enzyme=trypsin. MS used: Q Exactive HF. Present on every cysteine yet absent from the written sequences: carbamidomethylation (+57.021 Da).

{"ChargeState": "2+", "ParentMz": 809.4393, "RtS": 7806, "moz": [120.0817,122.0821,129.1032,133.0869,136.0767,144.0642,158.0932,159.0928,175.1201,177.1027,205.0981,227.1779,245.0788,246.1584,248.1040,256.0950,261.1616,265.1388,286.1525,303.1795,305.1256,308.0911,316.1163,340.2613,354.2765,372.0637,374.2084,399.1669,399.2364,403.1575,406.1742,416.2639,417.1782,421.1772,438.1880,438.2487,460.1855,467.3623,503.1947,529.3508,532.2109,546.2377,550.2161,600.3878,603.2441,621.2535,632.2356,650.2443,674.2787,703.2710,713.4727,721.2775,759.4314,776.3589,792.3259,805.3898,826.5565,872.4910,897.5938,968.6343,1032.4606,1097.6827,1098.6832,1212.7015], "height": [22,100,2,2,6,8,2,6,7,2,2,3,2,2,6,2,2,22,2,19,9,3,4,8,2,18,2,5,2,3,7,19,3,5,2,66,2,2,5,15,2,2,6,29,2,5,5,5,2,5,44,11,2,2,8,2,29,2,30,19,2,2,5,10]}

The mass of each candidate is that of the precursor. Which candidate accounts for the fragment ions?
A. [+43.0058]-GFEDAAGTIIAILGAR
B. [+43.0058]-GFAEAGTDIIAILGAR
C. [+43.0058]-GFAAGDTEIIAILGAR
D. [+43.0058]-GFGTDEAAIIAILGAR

Option D.

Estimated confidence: highly likely
Annotation: 713.4727 is y7 | 897.5938 is y9 | 826.5565 is y8 | 600.3878 is y6 | 120.0817 is immonium F | 416.2639 is y4 | 303.1795 is y3 | 968.6343 is y10 | 529.3508 is y5 | 721.2775 is b7 | 1212.7015 is y12 | 305.1256 is b3 | 792.3259 is b8 | 175.1201 is y1 | 406.1742 is b4 | 248.1040 is b2 | 421.1772 is internal-FGTD | 503.1947 is b5-H2O | 650.2443 is b6 | 703.2710 is b7-H2O | 632.2356 is b6-H2O | 316.1163 is internal-DEA | 227.1779 is internal-II | 1097.6827 is y11 | 177.1027 is internal-FG-CO | 245.0788 is internal-DE | 246.1584 is y2 | 286.1525 is y3-NH3 | 399.2364 is y4-NH3 | 759.4314 is y15^2+ | 205.0981 is internal-FG | 158.0932 is y1-NH3